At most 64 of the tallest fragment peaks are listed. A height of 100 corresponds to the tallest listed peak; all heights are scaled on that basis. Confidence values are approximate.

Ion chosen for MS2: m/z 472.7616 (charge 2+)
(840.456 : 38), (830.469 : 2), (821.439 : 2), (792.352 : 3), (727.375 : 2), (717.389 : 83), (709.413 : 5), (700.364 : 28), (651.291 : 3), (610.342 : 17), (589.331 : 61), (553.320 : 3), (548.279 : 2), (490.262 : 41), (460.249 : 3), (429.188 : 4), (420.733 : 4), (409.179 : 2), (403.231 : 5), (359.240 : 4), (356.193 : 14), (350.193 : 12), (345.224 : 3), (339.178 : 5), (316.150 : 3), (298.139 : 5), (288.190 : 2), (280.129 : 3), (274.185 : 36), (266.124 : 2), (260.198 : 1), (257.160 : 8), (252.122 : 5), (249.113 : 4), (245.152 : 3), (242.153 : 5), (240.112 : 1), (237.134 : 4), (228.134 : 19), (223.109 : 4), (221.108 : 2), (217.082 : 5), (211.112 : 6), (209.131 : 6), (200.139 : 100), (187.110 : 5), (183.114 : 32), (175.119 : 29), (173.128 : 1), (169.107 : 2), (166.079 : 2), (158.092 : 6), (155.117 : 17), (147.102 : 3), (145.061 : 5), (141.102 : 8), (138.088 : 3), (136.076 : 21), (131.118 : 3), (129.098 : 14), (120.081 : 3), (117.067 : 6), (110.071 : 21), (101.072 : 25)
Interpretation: NLQVSEVR - 0.99
PTMs: none; Precursor neutral mass: 943.509 Da; Order not shown by the fragments: none
Peak identities:
a2 200.139
y6 717.389
y5 589.331
y4 490.262
y2 274.185
y1 175.119
y6-NH3 700.364
immonium Q 101.072
b2 228.134
b3 356.193
y6-H2O++ 350.193
y2-NH3 257.160
y1-NH3 158.092
internal VSE-H2O 298.139
y3 403.231
internal SE 217.082
internal VSE 316.150
y7 830.469

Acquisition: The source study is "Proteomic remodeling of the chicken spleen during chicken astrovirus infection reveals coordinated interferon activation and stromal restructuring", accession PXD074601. Sampled organism(s): Gallus gallus. Experimental condition: strain: specific-pathogen-free White Leghorn; material: spleen; time: 4 days post-infection. Protease for the digest: trypsin. MS/MS acquired on Q Exactive.